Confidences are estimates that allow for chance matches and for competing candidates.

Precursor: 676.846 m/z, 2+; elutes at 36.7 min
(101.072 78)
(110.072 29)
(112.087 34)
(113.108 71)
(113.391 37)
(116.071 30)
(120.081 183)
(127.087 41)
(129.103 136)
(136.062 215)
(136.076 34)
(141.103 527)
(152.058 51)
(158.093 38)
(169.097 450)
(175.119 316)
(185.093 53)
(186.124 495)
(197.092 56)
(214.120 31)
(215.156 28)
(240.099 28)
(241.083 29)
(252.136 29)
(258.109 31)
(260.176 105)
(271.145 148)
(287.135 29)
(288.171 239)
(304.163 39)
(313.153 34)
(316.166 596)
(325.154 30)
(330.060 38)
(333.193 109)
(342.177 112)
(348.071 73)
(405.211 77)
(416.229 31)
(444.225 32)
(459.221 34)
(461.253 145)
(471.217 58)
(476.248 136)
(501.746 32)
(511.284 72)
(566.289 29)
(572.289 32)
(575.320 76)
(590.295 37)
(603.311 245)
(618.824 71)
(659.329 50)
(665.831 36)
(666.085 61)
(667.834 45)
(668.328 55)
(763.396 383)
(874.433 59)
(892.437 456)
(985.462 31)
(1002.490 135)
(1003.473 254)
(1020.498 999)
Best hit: FK[+57.0215]QESTVATER
Assignment confidence: likely, 70%
Explained peaks:
101.07	Q immonium
112.09	R-NH3 immonium
120.08	F immonium
158.09	y1-NH3
175.12	y1
240.10	int. QE-H2O
258.11	int. QE
287.14	y2-NH3
304.16	y2
316.17	b2-NH3
333.19	b2
405.21	y3
444.23	b3-NH3
459.22	y4-NH3
461.25	b3
476.25	y4
501.75	y9-H2O^2
572.29	b4-H2O
575.32	y5
590.30	b4
603.31	y10^2
668.33	p-NH3^2
763.40	y7
874.43	y8-H2O
892.44	y8
1002.49	y9-H2O
1003.47	y9-NH3
1020.50	y9

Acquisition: Organisms in this study: Escherichia coli and Homo sapiens. Experimental condition: strain: HEK-293; material: cells; method: Q Exactive, data-dependent HCD, unlabeled. Proteins were proteolysed with trypsin. Fragmentation was done with HCD.